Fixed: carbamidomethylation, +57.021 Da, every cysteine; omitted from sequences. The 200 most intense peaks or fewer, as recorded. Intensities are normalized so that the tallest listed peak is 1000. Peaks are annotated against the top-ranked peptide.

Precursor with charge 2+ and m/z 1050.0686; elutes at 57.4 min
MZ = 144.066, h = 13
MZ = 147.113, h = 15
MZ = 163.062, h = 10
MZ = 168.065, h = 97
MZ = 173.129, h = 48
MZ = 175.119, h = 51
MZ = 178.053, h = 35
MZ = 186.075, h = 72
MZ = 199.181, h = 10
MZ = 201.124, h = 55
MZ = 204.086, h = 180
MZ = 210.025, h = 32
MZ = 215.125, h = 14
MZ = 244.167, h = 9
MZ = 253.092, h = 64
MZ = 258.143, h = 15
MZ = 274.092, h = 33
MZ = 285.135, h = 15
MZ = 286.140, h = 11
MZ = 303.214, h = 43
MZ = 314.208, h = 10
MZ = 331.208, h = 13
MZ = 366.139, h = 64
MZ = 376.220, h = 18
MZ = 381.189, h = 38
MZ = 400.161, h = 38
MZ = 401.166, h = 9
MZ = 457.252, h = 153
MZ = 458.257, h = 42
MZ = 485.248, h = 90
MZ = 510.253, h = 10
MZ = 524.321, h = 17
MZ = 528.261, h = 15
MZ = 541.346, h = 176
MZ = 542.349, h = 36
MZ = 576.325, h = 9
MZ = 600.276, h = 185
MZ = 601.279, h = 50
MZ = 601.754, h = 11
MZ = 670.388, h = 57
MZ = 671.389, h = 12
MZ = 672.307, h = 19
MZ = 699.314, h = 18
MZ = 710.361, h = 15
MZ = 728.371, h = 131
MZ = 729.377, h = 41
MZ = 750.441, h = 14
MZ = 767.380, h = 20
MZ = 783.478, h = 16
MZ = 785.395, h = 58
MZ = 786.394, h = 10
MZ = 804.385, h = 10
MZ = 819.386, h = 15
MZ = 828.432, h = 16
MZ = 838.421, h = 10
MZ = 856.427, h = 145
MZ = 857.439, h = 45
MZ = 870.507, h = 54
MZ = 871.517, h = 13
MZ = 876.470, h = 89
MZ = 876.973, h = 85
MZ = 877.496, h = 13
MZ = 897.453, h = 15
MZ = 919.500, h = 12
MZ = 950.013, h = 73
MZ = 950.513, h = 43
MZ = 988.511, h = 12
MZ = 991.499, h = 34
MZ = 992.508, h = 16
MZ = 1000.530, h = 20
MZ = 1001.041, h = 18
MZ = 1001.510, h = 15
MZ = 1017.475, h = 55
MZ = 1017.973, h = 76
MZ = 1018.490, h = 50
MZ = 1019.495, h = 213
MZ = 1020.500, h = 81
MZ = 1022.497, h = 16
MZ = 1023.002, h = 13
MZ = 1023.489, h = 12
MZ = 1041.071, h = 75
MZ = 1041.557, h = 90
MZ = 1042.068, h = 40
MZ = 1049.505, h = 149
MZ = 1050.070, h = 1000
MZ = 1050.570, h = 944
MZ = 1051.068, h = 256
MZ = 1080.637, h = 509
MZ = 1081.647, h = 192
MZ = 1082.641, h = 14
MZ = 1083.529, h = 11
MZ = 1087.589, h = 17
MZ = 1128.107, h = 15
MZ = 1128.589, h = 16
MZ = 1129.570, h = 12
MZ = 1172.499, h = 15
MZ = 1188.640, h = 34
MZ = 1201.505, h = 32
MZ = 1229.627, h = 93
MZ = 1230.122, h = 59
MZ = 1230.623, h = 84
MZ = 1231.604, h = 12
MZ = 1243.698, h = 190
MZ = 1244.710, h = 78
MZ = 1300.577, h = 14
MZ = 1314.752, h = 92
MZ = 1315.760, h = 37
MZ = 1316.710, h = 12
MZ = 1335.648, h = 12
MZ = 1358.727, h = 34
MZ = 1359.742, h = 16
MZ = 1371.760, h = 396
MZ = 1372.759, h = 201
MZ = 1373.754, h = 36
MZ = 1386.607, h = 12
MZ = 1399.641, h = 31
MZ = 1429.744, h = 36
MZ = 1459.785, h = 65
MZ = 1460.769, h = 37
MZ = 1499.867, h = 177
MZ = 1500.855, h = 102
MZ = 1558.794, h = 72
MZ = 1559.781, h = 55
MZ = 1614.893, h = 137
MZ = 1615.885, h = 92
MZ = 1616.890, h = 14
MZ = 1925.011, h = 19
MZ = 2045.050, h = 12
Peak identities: y_1 = 175.119, y_3 = 331.208, y_5 = 541.346, y_6 = 670.388, y_7 = 783.478, y_8 = 870.507, y_10 = 1080.637, y_11 = 1243.698, y_12 = 1314.752, y_13 = 1371.760, y_14 = 1499.867, y_14²⁺ = 750.441, y_15 = 1614.893, y_16²⁺ = 876.470, y_17²⁺ = 950.013, y_18²⁺ = 1000.530, b_2 = 201.124, b_4 = 485.248, b_5 = 600.276, b_6 = 728.371, b_7 = 785.395, b_8 = 856.427, b_9 = 1019.495, b_9²⁺ = 510.253, b_11 = 1229.627, b_13 = 1429.744, b_14 = 1558.794, b_15²⁺ = 828.432, b_18 = 1925.011, y_5-NH3 = 524.321, b_6-H2O = 710.361, b_7-H2O = 767.380, b_8-H2O = 838.421, a_2 = 173.129, a_4 = 457.252, a_9 = 991.499, p-H2O²⁺ = 1041.071, p-NH3²⁺ = 1041.557, p²⁺ = 1050.070, internal-HN(deam) = 253.092, internal-FH = 285.135, internal-LSI = 314.208, internal-HN(deam)K = 381.189, internal-FHN(deam) = 400.161, internal-FHN(deam)K = 528.261, internal-FHN(deam) isotope = 401.166, a_4 isotope = 458.257, y_5 isotope = 542.349, b_5 isotope = 601.279, y_6 isotope = 671.389, b_6 isotope = 729.377, b_7 isotope = 786.394, y_8 isotope = 871.517, y_16²⁺ isotope = 876.973, y_17²⁺ isotope = 950.513, a_9 isotope = 992.508, b_9 isotope = 1020.500, p²⁺ isotope = 1050.570, p²⁺ 2nd isotope = 1051.068, y_10 isotope = 1081.647, y_10 2nd isotope = 1082.641, b_11 isotope = 1230.623, y_11 isotope = 1244.710, y_12 isotope = 1315.760, y_13 isotope = 1372.759, y_13 2nd isotope = 1373.754, y_15 isotope = 1615.885, y_15 2nd isotope = 1616.890
Peptide call: VTFHN(deam)KGAYPLSIEPIGVR - confident, 99%
Modifications: deamidation on N5 | Molecular formula: C97H151N25O27 | Mass error: +0.7 ppm | Bond coverage: 16 of 18 | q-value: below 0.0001 | Protein match: Ceruloplasmin (CP, P00450) | Species: Homo sapiens | Residues the ladder does not order: P10-L11, G17-V18

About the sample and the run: Species: Homo sapiens. Sample conditions: material: depleted plasma; treatment: adalimumab; clinical group: axial spondyloarthritis, non-responder. Cleavage enzyme: trypsin. The instrument used was Q Exactive HF.